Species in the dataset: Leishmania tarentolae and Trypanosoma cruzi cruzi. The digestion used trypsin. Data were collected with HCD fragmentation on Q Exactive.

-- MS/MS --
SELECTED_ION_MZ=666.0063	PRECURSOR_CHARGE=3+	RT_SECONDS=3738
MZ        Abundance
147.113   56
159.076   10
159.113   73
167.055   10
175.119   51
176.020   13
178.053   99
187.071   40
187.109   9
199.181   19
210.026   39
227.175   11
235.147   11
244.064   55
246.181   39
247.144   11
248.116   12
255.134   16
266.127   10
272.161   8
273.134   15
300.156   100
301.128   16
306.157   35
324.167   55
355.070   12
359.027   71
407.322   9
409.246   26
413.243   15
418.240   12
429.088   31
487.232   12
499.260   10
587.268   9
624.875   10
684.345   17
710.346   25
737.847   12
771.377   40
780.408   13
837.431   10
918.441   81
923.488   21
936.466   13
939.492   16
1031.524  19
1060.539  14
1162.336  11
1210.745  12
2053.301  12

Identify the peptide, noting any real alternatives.
SVHYLAHQHDQTGIYVK
Assignment confidence: firm

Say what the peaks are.
147.113 (y1+ +K) | 246.181 (y2+ +V) | 409.246 (y3+ +Y) | 923.488 (y8+) | 1060.539 (y9+ +H) | 187.109 (b2+ +SV) | 324.167 (b3+ +H) | 487.232 (b4+ +Y) | 936.466 (b8+) | 737.847 (b13++) | 306.157 (b3-H2O+) | 159.113 (a2+) | 272.161 (internal TGI)

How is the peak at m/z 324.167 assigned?
The signal at m/z 324.167 corresponds to b3+, namely the first 3 residues (SVH), charge 1+.

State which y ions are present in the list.
y1, y2, y3, y8 and y9.

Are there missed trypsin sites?
None present.